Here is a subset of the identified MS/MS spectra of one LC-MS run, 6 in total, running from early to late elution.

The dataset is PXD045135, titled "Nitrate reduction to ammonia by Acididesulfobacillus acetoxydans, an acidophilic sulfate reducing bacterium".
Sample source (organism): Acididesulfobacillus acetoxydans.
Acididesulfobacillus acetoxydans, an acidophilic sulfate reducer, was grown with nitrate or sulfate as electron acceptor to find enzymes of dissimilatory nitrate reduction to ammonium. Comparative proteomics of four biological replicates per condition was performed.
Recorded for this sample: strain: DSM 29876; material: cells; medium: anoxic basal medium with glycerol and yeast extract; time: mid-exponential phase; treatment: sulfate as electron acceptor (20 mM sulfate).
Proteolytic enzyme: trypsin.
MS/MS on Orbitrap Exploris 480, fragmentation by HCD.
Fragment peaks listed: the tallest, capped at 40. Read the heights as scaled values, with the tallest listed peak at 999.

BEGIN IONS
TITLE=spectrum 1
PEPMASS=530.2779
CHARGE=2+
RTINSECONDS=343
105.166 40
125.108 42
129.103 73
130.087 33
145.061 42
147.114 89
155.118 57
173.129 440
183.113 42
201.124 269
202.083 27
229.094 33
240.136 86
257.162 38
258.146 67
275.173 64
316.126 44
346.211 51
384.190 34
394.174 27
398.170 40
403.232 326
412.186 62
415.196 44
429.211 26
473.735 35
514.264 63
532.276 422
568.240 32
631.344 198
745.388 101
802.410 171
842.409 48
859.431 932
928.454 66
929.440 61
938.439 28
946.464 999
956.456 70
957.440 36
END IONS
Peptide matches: {"LSGGNVEGAQK": "99%"}
Mods: none; Elemental formula: C43H74N14O17; Bond coverage: 10 of 10; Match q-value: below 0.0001; From protein: Large ribosomal subunit protein uL18 (rplR, A0A8S0XVA5); Residues: 68-78
Explained peaks:
  147.114 y1
  275.173 y2
  346.211 y3
  403.232 y4
  532.276 y5
  631.344 y6
  745.388 y7
  802.410 y8
  859.431 y9
  946.464 y10
  473.735 y10 2+
  201.124 b2
  258.146 b3
  429.211 b5
  129.103 y1-H2O
  130.087 y1-NH3
  257.162 y2-H2O
  514.264 y5-H2O
  842.409 y9-NH3
  928.454 y10-H2O
  929.440 y10-NH3
  183.113 b2-H2O
  240.136 b3-H2O
  412.186 b5-NH3
  173.129 a2
  145.061 internal-SG
  202.083 internal-SGG
  229.094 internal-GGN
  316.126 internal-SGGN

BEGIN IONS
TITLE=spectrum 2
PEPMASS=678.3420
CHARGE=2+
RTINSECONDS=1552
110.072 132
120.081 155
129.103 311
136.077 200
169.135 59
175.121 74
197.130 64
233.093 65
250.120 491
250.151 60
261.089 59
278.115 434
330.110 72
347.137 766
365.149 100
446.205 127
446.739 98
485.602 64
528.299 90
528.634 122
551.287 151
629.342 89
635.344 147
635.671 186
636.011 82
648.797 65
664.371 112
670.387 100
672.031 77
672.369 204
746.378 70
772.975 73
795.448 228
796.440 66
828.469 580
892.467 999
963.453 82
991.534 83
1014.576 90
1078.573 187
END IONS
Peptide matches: {"NYSVPMIGSM(+15.99)IK": "90%"}
Mods: oxidation on M10; Elemental formula: C59H98N14O18S2; Bond coverage: 5 of 11; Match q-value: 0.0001; From protein: CoB--CoM heterodisulfide reductase 1 iron-sulfur subunit A (DEACI_0457, A0A8S0W1S7); Residues: 581-592
Explained peaks:
  551.287 y5
  664.371 y6
  892.467 y8
  446.739 y8 2+
  991.534 y9
  1078.573 y10
  278.115 b2
  365.149 b3
  129.103 y1-H2O
  828.469 y8-CH4SO
  1014.576 y10-CH4SO
  261.089 b2-NH3
  347.137 b3-H2O
  446.205 b4-H2O
  250.120 a2
  169.135 internal-VP-CO
  197.130 internal-VP
  136.077 immonium Y

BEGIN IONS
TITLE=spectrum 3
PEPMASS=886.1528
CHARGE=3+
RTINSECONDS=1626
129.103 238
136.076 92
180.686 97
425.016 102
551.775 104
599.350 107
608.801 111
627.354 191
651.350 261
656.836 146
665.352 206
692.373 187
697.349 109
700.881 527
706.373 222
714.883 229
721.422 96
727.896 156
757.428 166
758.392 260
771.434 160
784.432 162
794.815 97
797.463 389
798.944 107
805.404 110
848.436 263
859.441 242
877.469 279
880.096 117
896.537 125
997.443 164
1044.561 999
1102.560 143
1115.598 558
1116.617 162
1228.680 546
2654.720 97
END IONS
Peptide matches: {"RIEEVMTKDNLVIAPVGTTLEEAK": "90%"}
Mods: none; Elemental formula: C115H198N30O39S; Bond coverage: 10 of 23; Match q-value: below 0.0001; From protein: Inosine-5'-monophosphate dehydrogenase (guaB, A0A8S0VY11); Residues: 148-171
Explained peaks:
  848.436 y8
  1044.561 y10
  1115.598 y11
  1228.680 y12
  627.354 b5
  758.392 b6
  859.441 b7
  1102.560 b9
  551.775 b9 2+
  608.801 b10 2+
  665.352 b11 2+
  714.883 b12 2+
  771.434 b13 2+
  129.103 y1-H2O
  656.836 b11-NH3 2+
  706.373 b12-NH3 2+
  599.350 a5

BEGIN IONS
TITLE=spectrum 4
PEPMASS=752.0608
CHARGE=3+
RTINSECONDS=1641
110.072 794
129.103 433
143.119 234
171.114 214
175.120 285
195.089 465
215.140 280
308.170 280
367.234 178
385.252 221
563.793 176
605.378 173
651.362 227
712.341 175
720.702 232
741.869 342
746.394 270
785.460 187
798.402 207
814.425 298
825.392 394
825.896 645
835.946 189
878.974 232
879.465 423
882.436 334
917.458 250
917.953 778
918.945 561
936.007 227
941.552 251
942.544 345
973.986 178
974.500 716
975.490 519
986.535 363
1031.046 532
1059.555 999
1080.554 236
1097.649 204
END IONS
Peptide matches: {"HGLLALPEGFNRGQESEMLR": "90%"}
Mods: none; Elemental formula: C97H156N30O30S; Bond coverage: 6 of 19; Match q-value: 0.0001; From protein: Polysaccharide biosynthesis protein (DEACI_0991, A0A8S0W239); Residues: 379-398
Explained peaks:
  175.120 y1
  712.341 y12 2+
  825.392 y14 2+
  917.458 y16 2+
  973.986 y17 2+
  195.089 b2
  308.170 b3
  605.378 b6
  110.072 immonium H
  825.896 y14 2+ iso1

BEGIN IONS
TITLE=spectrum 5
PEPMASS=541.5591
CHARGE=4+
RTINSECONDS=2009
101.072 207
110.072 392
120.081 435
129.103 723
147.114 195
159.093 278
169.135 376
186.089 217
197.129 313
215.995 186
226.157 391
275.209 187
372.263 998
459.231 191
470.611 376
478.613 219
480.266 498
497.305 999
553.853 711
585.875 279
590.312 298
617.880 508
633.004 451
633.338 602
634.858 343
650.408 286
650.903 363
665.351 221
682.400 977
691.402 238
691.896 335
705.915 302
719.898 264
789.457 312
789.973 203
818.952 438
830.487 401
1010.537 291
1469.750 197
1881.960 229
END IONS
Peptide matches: {"GGAITWPVITSLHPVFDPKK": "90%"}
Mods: none; Elemental formula: C103H159N25O26; Bond coverage: 8 of 19; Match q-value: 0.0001; From protein: CRISPR-associated protein Cmr1 (DEACI_0434, A0A8S0Y046); Residues: 262-281
Explained peaks:
  147.114 y1
  275.209 y2
  372.263 y3
  830.487 y7
  634.858 y11 2+
  691.402 y12 2+
  789.457 y14 2+
  186.089 b3
  129.103 y1-H2O
  682.400 y12-H2O 2+
  665.351 b7-H2O
  459.231 internal-PVFD
  110.072 immonium H
  120.081 immonium F
  159.093 immonium W

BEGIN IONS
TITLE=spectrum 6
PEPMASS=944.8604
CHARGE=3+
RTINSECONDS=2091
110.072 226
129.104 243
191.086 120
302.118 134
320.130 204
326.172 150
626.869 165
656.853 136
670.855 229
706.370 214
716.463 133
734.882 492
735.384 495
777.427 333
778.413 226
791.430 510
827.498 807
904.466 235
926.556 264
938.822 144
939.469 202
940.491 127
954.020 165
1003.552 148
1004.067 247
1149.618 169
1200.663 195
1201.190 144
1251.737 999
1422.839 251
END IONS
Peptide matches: {"SMTITEKILADHAGLPEVVPGQLITAK": "90%"}
Mods: none; Elemental formula: C126H214N32O39S; Bond coverage: 9 of 26; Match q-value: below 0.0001; From protein: 3-isopropylmalate dehydratase large subunit (leuC, A0A8S0XXE3); Residues: 2-28
Explained peaks:
  827.498 y8
  926.556 y9
  1251.737 y12
  1200.663 y23 2+
  320.130 b3
  904.466 b8
  670.855 b12 2+
  706.370 b13 2+
  734.882 b14 2+
  791.430 b15 2+
  954.020 b18 2+
  1003.552 b19 2+
  129.104 y1-H2O
  302.118 b3-H2O
  191.086 a2
  326.172 internal-PEV
  110.072 immonium H
  735.384 b14 2+ iso1